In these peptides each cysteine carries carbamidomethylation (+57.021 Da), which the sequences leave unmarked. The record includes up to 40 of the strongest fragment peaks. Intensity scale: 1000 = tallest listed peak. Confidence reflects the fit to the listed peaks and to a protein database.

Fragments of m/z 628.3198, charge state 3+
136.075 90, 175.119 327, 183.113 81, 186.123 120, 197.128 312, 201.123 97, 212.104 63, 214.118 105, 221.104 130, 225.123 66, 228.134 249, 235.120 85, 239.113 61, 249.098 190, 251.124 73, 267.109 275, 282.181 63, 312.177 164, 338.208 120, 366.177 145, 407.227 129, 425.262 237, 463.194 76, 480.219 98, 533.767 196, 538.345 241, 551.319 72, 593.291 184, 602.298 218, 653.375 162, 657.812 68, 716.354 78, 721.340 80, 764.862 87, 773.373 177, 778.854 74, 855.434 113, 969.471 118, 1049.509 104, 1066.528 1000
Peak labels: y1 = 175.12 | y2 = 312.18 | y3 = 425.26 | y4 = 538.35 | y5 = 653.38 | y7 = 855.43 | y8 = 969.47 | y9 = 1066.53 | y9++ = 533.77 | y10++ = 602.30 | y12++ = 716.35 | y13++ = 773.37 | b2 = 225.12 | b3 = 338.21 | b5 = 551.32 | y9-NH3 = 1049.51 | y10-H2O++ = 593.29 | y11-H2O++ = 657.81 | y13-NH3++ = 764.86 | b13-NH3++ = 721.34 | a2 = 197.13 | internal-NV-CO = 186.12 | internal-PN = 212.10 | internal-NV = 214.12 | internal-LN = 228.13 | internal-HP = 235.12 | internal-EH-CO = 239.11 | internal-EH-H2O = 249.10 | internal-EH = 267.11 | internal-VEH = 366.18 | internal-NVEH = 480.22
Top hit: [Gln->pyro-Glu]-QLLNVEHPNSDDILHR
Est. probability: 0.99
Modified residues: cyclisation to pyroglutamate on the N-terminus | Chemical formula: C81H127N25O27 | Monoisotopic mass: 1881.9333 Da | Mass error: +2.3 ppm | Cleavages seen: 13 of 15 | Protein: Spectrin beta chain (unc-70, E0AHA7) | Residues: 973-988 | Organism: Caenorhabditis elegans | Stretches of unproven order: Q1-L2, S10-D11

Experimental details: The study covers Caenorhabditis elegans and Homo sapiens. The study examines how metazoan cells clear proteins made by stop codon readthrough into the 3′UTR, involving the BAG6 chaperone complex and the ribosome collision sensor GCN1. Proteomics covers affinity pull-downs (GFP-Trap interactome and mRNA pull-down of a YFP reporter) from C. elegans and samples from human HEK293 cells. Protein cleavage by trypsin. Measured on Q Exactive HF (HCD).